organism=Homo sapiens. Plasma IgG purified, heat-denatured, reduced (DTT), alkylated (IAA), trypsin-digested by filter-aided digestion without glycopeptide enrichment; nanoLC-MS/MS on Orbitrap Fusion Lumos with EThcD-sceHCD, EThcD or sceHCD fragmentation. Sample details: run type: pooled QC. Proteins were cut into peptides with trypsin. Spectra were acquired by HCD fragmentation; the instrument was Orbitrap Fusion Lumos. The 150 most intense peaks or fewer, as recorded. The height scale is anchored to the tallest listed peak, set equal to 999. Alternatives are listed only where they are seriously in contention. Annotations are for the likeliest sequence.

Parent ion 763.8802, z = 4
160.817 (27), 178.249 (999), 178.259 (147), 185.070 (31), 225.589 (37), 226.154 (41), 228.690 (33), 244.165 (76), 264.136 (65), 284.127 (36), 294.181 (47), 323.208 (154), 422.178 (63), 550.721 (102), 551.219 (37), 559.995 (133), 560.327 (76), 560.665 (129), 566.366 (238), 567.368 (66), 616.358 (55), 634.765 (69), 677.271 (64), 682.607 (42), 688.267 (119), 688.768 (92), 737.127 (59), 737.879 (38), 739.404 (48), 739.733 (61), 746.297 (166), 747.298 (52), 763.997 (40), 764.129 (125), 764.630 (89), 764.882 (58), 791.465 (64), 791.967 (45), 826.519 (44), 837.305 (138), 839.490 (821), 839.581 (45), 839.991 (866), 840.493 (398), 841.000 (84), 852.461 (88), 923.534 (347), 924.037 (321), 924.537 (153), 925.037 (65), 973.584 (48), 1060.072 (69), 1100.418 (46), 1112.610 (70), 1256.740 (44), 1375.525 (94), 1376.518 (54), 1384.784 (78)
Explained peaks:
* 226.154 = y2-H2O
* 244.165 = y2
* 294.181 = int. PPV
* 323.208 = int. PPK
* 559.995 = y16 3+
* 560.327 = y16 3+ 13C
* 560.665 = y16 3+ 13C2
* 566.366 = y5
* 567.368 = y5 13C
* 677.271 = b5
* 688.267 = b11 2+
* 688.768 = b11 2+ 13C
* 739.404 = y21 3+
* 739.733 = y21 3+ 13C
* 826.519 = y7
* 837.305 = b6
* 839.490 = y16 2+
* 839.991 = y16 2+ 13C
* 840.493 = y16 2+ 13C2
* 841.000 = y16 2+ 13C3
* 923.534 = y18 2+
* 924.037 = y18 2+ 13C
* 924.537 = y18 2+ 13C2
* 925.037 = y18 2+ 13C3
* 973.584 = y8
* 1060.072 = y20 2+
* 1256.740 = y11
* 1375.525 = b11
* 1376.518 = b11 13C
Match: KC(cam)C(cam)VEC(cam)PP(ox)C(cam)PAPPVAGPSVFLFPPKPK
Assignment confidence: very low
Neutral mass: 3051.492 Da